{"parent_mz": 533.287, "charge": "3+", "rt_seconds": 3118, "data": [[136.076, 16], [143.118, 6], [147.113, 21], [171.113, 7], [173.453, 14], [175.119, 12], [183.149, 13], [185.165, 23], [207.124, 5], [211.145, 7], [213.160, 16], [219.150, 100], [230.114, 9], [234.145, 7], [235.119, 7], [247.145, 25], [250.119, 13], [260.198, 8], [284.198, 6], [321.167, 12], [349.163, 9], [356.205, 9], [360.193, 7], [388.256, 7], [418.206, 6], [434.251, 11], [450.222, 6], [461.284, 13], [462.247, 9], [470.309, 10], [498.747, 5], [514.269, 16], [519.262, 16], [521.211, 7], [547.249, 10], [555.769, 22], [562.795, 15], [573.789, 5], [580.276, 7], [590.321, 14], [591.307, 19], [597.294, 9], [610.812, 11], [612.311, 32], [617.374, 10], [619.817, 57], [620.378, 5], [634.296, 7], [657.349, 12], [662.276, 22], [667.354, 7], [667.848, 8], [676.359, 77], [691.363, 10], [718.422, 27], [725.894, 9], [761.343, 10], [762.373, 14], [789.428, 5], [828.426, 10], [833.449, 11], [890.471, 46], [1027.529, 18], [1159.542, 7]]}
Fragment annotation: 147.113 y1; 461.284 y4; 617.374 y6; 718.422 y7; 833.449 y8; 890.471 y9; 1027.529 y10; 514.269 y10(2+); 562.795 y11(2+); 591.307 y12(2+); 676.359 y14(2+); 725.894 y15(2+); 247.145 b2; 619.817 b13(2+); 667.354 y14-18(2+); 667.848 y14-17(2+); 610.812 b13-18(2+); 219.150 a2; 143.118 int. IG-28; 171.113 int. IG; 185.165 int. VI-28; 207.124 int. PH-28; 213.160 int. VI; 235.119 int. PH; 349.163 int. GGPH
Peptide call: FVIGGPHGDTGVTGRK - 99%
Monoisotopic mass: 1596.8372 Da
Backbone bonds with an ion: 12 of 15
Protein match: S-adenosylmethionine synthase (metK, Q8RGE5)
Organism: Fusobacterium nucleatum
Neutral mass: 1596.839 Da

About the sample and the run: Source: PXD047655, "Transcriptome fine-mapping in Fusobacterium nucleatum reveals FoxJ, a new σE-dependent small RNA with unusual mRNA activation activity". Sample origin: Fusobacterium nucleatum subsp. nucleatum ATCC 23726. Recorded for this sample: strain: ATCC 23726; material: cells; genome: NZ_CP028109.1. The protease used was trypsin. Acquisition details: instrument Orbitrap Fusion, fragmentation HCD.